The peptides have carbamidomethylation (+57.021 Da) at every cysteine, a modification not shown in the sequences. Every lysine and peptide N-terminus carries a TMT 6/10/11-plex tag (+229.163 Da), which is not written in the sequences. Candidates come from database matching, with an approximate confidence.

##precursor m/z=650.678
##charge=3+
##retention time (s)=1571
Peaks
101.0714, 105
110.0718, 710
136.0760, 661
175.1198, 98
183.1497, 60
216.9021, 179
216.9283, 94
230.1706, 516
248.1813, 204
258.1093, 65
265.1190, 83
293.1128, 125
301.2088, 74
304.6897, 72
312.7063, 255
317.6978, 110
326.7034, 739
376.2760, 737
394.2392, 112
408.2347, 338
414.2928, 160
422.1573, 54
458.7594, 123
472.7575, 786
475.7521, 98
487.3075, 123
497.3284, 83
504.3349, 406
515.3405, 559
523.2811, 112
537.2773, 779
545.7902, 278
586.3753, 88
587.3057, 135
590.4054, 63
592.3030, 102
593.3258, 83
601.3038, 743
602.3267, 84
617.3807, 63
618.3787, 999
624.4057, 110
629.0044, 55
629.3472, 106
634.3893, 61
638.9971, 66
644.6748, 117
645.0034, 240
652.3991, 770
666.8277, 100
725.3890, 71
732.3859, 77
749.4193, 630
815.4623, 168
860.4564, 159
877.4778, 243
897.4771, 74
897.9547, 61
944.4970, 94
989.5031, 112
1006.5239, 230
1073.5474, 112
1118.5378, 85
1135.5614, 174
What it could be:
1. AITHYEEQMNQK | 99%
Mods: only the fixed ones
Explained intensity: 83%
Cleavages seen: 11 of 11
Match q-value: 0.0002
Protein match: Guanylate-binding protein 2 (Gbp2, Q63663)
Protein positions: 329-340
Organism: Rattus norvegicus
Measured neutral mass: 1949.012 Da
Order taken from the database: none
Explained peaks:
m/z 101.0714: imm. Q
m/z 110.0718: imm. H
m/z 136.0760: imm. Y
m/z 230.1706: cleaved tag
m/z 258.1093: int(EQ)
m/z 265.1190: int(YE-CO)
m/z 293.1128: int(YE)
m/z 301.2088: b1
m/z 317.6978: b4-H2O++
m/z 326.7034: b4++
m/z 376.2760: y1
m/z 408.2347: b5++
m/z 414.2928: b2
m/z 422.1573: int(YEE)
m/z 472.7575: b6++
m/z 487.3075: y2-NH3
m/z 497.3284: b3-H2O
m/z 504.3349: y2
m/z 515.3405: b3
m/z 537.2773: b7++
m/z 592.3030: b8-H2O++
m/z 601.3038: b8++
m/z 618.3787: y3
m/z 624.4057: a4
m/z 634.3893: b4-H2O
m/z 644.6748: precursor-H2O+++
m/z 645.0034: precursor-NH3+++
m/z 652.3991: b4
m/z 666.8277: b9++
m/z 732.3859: y4-NH3
m/z 749.4193: y4
m/z 815.4623: b5
m/z 860.4564: y5-NH3
m/z 877.4778: y5
m/z 944.4970: b6
m/z 989.5031: y6-NH3
m/z 1006.5239: y6
m/z 1073.5474: b7
m/z 1118.5378: y7-NH3
m/z 1135.5614: y7

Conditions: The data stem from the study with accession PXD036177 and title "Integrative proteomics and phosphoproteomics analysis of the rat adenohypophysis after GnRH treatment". Origin (species): Rattus norvegicus. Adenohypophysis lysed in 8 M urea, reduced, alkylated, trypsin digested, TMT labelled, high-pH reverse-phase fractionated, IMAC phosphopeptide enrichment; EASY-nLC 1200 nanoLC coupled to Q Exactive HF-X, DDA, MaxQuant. Cleaved with trypsin. Precursors were fragmented using HCD.